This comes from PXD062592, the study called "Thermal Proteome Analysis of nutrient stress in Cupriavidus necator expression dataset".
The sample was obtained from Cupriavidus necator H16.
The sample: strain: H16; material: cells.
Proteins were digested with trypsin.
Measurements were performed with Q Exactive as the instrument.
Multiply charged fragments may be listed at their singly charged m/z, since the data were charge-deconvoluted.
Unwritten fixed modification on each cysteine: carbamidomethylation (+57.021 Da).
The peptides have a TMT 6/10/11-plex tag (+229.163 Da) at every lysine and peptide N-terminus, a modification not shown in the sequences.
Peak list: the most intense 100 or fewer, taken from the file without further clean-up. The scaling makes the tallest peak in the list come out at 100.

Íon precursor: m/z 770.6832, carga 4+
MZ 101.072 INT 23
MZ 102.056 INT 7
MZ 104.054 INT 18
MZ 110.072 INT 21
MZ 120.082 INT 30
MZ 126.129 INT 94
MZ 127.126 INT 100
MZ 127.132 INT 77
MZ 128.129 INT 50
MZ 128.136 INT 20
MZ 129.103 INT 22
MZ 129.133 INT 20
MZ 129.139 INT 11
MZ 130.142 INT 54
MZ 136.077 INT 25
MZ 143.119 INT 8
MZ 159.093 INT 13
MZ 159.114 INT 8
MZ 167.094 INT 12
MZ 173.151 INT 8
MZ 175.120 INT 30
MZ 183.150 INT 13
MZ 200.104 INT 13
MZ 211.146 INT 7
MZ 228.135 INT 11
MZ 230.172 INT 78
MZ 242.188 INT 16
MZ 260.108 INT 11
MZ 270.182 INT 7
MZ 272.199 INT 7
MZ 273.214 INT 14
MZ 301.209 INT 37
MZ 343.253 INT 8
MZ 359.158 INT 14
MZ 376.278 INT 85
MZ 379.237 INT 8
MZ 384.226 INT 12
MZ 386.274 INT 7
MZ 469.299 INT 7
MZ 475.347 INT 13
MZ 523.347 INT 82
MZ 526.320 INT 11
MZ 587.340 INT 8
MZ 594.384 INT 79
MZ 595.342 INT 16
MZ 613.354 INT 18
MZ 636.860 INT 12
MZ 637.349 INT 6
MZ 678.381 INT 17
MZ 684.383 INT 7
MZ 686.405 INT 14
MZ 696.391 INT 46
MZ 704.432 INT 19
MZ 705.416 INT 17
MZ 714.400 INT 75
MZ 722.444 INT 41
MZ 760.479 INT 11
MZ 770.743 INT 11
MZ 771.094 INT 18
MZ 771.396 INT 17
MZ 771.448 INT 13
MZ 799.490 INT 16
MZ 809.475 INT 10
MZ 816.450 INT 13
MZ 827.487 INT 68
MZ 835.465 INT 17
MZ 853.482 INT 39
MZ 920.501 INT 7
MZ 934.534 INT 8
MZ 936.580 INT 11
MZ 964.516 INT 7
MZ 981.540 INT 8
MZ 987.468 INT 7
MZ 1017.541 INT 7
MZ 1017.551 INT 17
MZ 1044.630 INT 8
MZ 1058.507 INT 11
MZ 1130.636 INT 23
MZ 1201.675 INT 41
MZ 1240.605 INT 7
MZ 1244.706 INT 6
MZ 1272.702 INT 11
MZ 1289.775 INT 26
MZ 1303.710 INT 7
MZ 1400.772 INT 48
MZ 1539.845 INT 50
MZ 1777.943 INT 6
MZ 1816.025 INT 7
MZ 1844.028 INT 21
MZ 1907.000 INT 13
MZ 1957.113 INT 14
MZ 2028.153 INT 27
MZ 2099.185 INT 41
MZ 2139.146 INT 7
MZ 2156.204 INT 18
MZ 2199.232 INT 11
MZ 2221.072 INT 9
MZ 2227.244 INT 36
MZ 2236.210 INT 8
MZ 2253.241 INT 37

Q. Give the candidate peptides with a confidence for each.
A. APAGSTIPPLAGRPQAELAAQMQAFK 99%

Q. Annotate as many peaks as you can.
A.
101.07: immonium Q
102.06: immonium E
104.05: immonium M
120.08: immonium F
126.13: reporter
127.13: reporter
127.13: reporter
128.13: reporter
128.14: reporter
129.13: reporter
129.14: reporter
130.14: reporter
183.15: IP-CO internal
200.10: QA internal
211.15: IP internal
230.17: whole tag
260.11: QM internal
273.21: a(1)
301.21: b(1)
376.28: y(1)
379.24: PPLA internal
384.23: LAAQ internal
469.30: b(3)
523.35: y(2)
526.32: b(4)
594.38: y(3)
595.34: b(5)-H2O
613.35: b(5)
686.41: a(6)
696.39: b(6)-H2O
704.43: y(4)-H2O
705.42: y(4)-NH3
714.40: b(6)
722.44: y(4)
799.49: a(7)
809.48: b(7)-H2O
827.49: b(7)
853.48: y(5)
964.52: y(6)-NH3
981.54: y(6)
1816.03: a(17)
1844.03: b(17)
1957.11: b(18)
2028.15: b(19)
2099.19: b(20)
2139.15: y(18)-NH3
2156.20: y(18)
2227.24: b(21)
2236.21: y(19)-NH3
2253.24: y(19)

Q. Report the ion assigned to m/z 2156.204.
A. The identity of the m/z 2156.204 peak is y(18): the last 18 residues (PLAGRPQAELAAQMQAFK), charge 1+.

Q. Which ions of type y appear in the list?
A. y1, y2, y3, y4, y5, y6, y18 and y19.

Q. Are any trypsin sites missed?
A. There are none.

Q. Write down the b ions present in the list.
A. b1, b3, b4, b5, b6, b7, b17, b18, b19, b20 and b21.